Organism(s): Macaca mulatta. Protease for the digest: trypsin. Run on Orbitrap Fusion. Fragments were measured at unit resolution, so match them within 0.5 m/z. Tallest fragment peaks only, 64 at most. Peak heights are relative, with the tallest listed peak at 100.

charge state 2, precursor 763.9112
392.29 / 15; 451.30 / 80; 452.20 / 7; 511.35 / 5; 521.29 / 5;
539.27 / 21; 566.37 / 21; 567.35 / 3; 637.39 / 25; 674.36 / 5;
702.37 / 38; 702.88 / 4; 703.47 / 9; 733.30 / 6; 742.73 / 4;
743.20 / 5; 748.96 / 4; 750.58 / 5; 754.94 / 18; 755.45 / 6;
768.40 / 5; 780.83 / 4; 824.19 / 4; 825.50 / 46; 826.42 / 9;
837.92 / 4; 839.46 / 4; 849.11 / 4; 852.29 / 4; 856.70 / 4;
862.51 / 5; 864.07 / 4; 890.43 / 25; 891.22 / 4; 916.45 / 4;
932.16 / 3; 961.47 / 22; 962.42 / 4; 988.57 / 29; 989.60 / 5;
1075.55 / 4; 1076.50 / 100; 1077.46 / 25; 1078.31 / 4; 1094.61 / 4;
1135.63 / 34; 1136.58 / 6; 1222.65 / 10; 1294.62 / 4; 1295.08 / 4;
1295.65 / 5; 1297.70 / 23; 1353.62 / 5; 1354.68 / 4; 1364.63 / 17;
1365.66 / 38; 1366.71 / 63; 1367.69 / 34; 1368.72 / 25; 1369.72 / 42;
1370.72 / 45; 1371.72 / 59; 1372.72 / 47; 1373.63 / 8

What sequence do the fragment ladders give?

The uncharged mass of the precursor at m/z 763.9112 (2+) is 1525.808 Da.

Take water plus a proton (19.018) as the start and read the y series from the C-terminus:
y1 451.30: +432.28 = K(+304.21)
y2 566.37: +115.07 = D
y3 637.39: +71.02 = A
y4 768.40: +131.01 = M
y5 825.50: +57.10 = G
y6 988.57: +163.07 = Y
y7 1135.63: +147.06 = F
What remains between the final y ion and the whole peptide (MH+)? 391.19 = S with the terminal +304.21

b ladder from the N-terminus, baseline proton = 1.007:
b1 392.29: +391.28 = S with the terminal +304.21
b2 539.27: +146.98 = F
b3 702.37: +163.10 = Y
b5 890.43: +188.06 = possibly G + M, or S + T (order not shown)
b6 961.47: +71.04 = A
b7 1076.50: +115.03 = D
From the last b ion to the whole peptide (MH+ - H2O): 432.30 = K(+304.21)

Result: [+304.2071]-SFYGMADK[+304.2071], 1525.810 Da (calculated).

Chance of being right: 0.99
Identified fragments: 451.30 -> y1+; 566.37 -> y2+; 637.39 -> y3+; 768.40 -> y4+; 825.50 -> y5+; 988.57 -> y6+; 1135.63 -> y7+; 392.29 -> b1+; 539.27 -> b2+; 702.37 -> b3+; 890.43 -> b5+; 961.47 -> b6+; 1076.50 -> b7+; 521.29 -> b2-H2O+; 511.35 -> a2+; 674.36 -> a3+; 862.51 -> a5+; 754.94 -> prec-H2O++; 452.20 -> y1+ iso1; 567.35 -> y2+ iso1; 826.42 -> y5+ iso1; 962.42 -> b6+ iso1; 989.60 -> y6+ iso1; 1077.46 -> b7+ iso1; 1136.58 -> y7+ iso1